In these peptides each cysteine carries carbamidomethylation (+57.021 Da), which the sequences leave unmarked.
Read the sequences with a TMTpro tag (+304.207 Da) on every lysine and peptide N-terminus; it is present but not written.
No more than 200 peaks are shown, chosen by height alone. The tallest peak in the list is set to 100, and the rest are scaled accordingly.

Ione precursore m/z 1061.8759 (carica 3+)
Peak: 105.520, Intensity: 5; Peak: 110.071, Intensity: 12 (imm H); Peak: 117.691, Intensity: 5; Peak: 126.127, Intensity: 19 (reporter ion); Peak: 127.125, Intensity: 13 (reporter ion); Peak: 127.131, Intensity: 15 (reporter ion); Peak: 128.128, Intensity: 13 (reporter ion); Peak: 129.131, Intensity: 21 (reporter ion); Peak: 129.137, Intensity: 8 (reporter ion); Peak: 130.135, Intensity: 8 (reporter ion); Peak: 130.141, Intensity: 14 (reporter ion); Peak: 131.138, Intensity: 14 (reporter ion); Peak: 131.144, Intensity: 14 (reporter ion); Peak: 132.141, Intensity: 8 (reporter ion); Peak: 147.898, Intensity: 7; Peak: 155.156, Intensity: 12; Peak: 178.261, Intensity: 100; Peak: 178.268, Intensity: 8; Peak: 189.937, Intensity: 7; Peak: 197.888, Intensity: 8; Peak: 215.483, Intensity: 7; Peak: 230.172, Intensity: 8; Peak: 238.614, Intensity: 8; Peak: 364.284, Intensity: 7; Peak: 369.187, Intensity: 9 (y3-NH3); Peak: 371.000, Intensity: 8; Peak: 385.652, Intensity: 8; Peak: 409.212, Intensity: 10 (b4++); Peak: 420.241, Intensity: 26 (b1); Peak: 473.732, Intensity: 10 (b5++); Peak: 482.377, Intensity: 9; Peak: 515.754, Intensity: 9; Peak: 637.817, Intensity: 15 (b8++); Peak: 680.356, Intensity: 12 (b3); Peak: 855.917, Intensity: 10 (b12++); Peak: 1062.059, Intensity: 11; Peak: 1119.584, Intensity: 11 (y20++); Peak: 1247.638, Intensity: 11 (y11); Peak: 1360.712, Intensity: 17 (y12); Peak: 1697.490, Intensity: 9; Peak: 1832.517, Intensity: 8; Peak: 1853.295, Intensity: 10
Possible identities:
1. DPYHETLNPDSHLIENVVTTFAPNR (90%)
Theoretical neutral mass: 3182.5957 Da
Mass error: +3.2 ppm
Intensity explained: 53%
Bond coverage: 8 of 24
Protein's organism: Mus musculus

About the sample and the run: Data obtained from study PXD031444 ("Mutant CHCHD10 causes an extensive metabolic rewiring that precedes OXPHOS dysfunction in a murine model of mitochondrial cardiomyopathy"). Biological source: Mus musculus. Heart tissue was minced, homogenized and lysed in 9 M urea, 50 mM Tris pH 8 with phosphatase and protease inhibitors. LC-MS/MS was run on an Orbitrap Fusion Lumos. Sample details: material: heart. The protein sample was treated with trypsin for digestion. Recorded with HCD fragmentation (instrument: Orbitrap Fusion Lumos).